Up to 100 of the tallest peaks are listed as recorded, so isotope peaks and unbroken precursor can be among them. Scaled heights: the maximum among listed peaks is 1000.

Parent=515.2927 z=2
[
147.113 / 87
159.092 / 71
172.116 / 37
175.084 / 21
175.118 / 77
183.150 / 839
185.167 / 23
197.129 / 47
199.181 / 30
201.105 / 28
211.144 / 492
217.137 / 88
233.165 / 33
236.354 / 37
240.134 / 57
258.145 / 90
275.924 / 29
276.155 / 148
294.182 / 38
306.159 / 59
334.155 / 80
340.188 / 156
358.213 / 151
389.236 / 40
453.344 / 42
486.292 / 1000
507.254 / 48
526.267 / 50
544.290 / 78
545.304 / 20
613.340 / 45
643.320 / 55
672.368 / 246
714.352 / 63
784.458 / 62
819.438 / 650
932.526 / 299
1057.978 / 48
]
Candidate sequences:
1. PLFWPLEK | 0.90
Intensity explained: 83% | Cleavages seen: 7 of 7 | Precursor neutral mass: 1028.571 Da | Residues the ladder does not order: none
Peaks accounted for: y1 (147.113), imm(W) (159.092), a2 (183.150), b2 (211.144), y2-H2O (258.145), y2 (276.155), int. FW-CO (306.159), int. FW (334.155), int. PLE (340.188), b3 (358.213), y3 (389.236), y4 (486.292), int. WPLE (526.267), b4 (544.290), y5 (672.368), y6 (819.438), y7 (932.526)

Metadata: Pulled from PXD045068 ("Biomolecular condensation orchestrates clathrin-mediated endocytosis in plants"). The specimen is from Arabidopsis thaliana. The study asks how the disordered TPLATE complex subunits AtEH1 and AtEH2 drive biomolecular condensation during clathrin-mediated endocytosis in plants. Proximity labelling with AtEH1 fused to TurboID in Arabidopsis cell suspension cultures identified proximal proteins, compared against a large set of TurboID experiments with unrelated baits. Conditions of this sample: strain: PSB-D; material: cell suspension culture. Digestion of the proteins employed trypsin. Acquisition instrument: Q Exactive.